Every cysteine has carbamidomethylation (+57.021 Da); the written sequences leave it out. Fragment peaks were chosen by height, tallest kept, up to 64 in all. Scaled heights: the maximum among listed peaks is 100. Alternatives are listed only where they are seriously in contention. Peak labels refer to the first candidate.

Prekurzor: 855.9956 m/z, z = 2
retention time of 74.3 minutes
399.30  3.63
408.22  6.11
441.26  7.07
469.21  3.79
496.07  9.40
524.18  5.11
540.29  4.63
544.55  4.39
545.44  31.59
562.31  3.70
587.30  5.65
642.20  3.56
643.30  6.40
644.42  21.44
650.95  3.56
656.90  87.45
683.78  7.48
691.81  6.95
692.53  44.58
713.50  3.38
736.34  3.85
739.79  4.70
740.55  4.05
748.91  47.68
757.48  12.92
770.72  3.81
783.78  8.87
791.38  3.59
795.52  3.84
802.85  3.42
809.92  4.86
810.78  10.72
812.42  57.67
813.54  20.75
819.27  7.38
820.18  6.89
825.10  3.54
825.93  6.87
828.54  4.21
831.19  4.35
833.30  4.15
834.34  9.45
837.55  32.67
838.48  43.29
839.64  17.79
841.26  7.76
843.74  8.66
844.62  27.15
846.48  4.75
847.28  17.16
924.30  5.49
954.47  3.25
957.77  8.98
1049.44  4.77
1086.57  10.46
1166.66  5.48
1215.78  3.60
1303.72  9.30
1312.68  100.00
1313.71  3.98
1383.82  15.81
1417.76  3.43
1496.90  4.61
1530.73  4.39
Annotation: y11 at 1312.68, y11++ at 656.90, y13++ at 748.91, y12++ at 692.53, y4 at 545.44, y7 at 844.62, y5 at 644.42, precursor-H2O++ at 847.28, y12 at 1383.82, y6 at 757.48, y9 at 1086.57, b5 at 496.07, b12 at 1303.72, y8 at 957.77, y3 at 408.22, b11 at 1166.66, y13 at 1496.90, b14 at 1530.73, y11 iso1 at 1313.71, b7-H2O at 736.34, b4 at 399.30, y10 at 1215.78, b13 at 1417.76, b9 at 954.47
Match: TLIAPEELSLVHNLR(+6)
Certainty: 0.99
Could also be: n/a
PTMs: a heavy SILAC label on R15 | Formula: C70[13C]6H129N21O23 | Theoretical neutral mass: 1709.9771 Da | Error: -0.3 ppm | Share of listed intensity explained: 57% | Bonds covered: 13 of 14 | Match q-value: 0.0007 | Protein match: Small ribosomal subunit protein mS29 (Dap3, Q9ER88) | Location: 273-287 | Protein's organism: Mus musculus

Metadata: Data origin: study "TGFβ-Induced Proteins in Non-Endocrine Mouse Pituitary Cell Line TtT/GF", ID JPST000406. In terms of species, the sample is from Mus musculus. Proteolytic enzyme: trypsin. Analysis was carried out on LTQ Orbitrap. The fragment scans are low resolution (about ±0.5 m/z).